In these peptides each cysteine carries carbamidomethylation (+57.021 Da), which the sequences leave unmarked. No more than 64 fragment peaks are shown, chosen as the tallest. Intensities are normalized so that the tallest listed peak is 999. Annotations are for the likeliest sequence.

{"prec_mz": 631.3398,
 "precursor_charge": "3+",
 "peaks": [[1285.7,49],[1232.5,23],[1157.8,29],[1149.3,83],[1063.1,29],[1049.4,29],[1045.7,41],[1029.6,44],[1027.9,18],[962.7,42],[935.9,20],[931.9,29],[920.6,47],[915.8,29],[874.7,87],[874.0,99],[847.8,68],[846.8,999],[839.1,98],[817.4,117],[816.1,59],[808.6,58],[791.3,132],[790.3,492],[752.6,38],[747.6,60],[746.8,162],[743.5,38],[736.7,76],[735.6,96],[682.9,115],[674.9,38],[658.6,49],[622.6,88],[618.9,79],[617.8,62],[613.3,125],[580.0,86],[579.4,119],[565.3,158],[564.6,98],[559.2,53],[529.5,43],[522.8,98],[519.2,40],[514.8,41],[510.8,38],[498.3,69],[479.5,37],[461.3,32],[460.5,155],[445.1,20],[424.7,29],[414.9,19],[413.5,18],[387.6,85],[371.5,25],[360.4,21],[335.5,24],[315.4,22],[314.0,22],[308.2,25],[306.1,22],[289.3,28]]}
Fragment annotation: 460.5: y4, 461.3: y4 13C, 522.8: b9++, 564.6: y14+++, 579.4: b10++, 617.8: y10++, 735.6: y6, 746.8: y12++, 790.3: y13++, 817.4: b14++, 846.8: y14++, 1157.8: b10, 1285.7: b11
What it could be: {"SLLSQEKEELQM[Oxidation]SLLK": "secure"}
Modified residues: oxidation on M12
Elemental formula: C81H142N20O29S
Calculated monoisotopic mass: 1890.9972 Da
Precursor error: +0.2 ppm
Bonds covered: 9 of 15
Species: Homo sapiens
Order not shown by the fragments: S1-L2, Q5-E6, K7-E9, S13-L14, L15-K16

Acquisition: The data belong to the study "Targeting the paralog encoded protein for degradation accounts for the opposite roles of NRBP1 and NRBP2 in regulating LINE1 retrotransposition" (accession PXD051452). Species of origin: Homo sapiens. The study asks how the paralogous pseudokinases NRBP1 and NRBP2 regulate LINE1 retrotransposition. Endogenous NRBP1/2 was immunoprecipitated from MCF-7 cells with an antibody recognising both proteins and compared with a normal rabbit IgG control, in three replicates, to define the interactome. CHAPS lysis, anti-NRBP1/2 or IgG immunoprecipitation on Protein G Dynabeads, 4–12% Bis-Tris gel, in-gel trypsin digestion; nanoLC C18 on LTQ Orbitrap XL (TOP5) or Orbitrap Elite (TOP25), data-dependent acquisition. Digestion: trypsin. MS2 resolution: low (0.5 m/z tolerance).